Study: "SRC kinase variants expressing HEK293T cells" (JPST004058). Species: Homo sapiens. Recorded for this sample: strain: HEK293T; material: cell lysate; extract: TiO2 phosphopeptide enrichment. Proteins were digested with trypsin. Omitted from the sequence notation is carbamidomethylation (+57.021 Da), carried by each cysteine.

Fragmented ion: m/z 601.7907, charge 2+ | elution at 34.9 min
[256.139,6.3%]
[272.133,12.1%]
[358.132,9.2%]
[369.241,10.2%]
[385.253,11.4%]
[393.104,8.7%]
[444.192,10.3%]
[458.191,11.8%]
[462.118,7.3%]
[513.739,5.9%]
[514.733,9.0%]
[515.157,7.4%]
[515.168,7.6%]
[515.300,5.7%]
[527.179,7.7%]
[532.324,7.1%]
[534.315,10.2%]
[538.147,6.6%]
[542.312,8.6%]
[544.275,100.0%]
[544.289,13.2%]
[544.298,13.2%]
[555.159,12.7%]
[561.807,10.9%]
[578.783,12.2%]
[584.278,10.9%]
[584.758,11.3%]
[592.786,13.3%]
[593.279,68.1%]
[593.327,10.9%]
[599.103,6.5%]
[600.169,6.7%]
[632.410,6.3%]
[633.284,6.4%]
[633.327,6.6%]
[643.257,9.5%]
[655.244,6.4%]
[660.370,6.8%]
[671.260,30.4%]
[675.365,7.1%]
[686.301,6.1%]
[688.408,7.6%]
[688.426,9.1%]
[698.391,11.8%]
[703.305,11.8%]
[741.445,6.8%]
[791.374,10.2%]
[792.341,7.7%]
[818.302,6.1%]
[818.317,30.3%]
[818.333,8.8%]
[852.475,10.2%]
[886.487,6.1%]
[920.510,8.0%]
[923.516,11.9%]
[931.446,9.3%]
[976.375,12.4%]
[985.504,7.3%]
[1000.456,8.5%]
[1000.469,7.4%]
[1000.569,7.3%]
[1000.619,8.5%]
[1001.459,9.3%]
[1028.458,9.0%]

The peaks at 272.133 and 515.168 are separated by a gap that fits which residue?
A gap of 243.035 fits tyrosine (Y) with phosphorylation, residue mass 243.030.

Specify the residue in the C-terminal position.
R = arginine.

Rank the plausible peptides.
DRY[Phospho]GVFPLR (99%)

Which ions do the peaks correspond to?
m/z 385.253: y3
m/z 532.324: y4
m/z 688.408: y6
m/z 931.446: y7
m/z 544.275: y8^2
m/z 272.133: b2
m/z 515.168: b3
m/z 671.260: b5
m/z 818.317: b6
m/z 458.191: b7^2
m/z 1028.458: b8
m/z 514.733: b8^2
m/z 515.300: y4-17
m/z 555.159: b4-17
m/z 643.257: a5
m/z 1000.469: a8
m/z 592.786: precursor-18^2
m/z 593.279: precursor-17^2

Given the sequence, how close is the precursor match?
The error is +1.9 ppm, given a calculated m/z of 601.7895.

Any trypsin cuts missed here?
Uncut after R2; total 1.

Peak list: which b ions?
b2, b3, b5, b6, b7 and b8.